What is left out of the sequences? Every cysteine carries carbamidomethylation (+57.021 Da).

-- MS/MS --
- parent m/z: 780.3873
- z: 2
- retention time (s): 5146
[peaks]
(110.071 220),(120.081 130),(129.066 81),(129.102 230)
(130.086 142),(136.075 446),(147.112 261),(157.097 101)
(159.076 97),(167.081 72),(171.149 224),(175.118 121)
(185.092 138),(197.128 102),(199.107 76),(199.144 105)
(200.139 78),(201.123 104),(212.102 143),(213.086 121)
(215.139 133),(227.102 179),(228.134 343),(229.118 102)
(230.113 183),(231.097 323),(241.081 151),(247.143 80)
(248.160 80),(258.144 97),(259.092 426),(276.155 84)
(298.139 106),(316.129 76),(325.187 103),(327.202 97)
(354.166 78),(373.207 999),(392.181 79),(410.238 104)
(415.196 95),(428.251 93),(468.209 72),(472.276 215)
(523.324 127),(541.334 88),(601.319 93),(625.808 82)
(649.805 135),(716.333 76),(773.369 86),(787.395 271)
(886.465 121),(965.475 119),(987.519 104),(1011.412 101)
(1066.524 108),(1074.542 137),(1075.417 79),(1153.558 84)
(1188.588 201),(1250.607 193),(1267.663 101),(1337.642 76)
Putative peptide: EEINSTVWEVPEK
Match confidence: 90%
Calculated mass: 1558.7515 Da | Backbone bonds with an ion: 11 of 12 | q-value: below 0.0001 | Protein match: mitogen-activated protein kinase (mapk13, A0A671W2E9) | Precursor neutral mass: 1558.760 Da | Order taken from the database: none
Peak annotations: 373.207 is y3, 259.092 is b2, 231.097 is a2, 787.395 is y6, 147.112 is y1, 129.102 is y1-H2O, 472.276 is y4, 1188.588 is y10, 241.081 is b2-H2O, 130.086 is y1-NH3, 1074.542 is y9, 886.465 is y7, 987.519 is y8, 258.144 is y2-H2O, 415.196 is VWE internal, 601.319 is y5, 773.369 is b7, 276.155 is y2, 354.166 is b3-H2O, 468.209 is b4-H2O

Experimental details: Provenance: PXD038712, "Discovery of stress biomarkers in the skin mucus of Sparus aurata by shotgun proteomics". Organism: Sparus aurata. Proteolysis was carried out with trypsin. The peptides were measured on Q Exactive.